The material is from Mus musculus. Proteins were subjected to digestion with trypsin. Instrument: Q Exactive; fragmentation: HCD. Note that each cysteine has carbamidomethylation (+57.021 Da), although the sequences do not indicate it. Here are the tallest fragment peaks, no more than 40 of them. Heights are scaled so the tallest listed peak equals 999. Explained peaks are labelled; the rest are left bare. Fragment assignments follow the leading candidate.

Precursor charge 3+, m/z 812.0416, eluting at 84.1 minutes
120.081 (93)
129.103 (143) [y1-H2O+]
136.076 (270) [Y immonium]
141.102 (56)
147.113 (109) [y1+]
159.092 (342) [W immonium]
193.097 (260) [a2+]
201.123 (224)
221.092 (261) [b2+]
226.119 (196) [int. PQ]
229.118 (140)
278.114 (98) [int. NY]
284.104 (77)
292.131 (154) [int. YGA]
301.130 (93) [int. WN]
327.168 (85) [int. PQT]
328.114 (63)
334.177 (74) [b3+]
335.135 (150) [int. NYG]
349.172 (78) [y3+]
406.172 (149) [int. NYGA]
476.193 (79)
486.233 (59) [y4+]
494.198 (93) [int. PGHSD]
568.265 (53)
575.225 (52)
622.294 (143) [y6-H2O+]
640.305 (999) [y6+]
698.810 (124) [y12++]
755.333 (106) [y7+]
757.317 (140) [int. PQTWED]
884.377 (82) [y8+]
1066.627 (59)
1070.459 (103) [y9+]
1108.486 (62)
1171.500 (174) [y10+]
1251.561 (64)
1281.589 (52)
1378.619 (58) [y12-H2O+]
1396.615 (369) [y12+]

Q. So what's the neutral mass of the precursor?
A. That works out to 2433.103 Da: (m/z − 1.00728) × 3.

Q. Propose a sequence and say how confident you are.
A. GYIWNYGAIPQTWEDPGHSDK
Assignment confidence: 99%
Other contenders: none found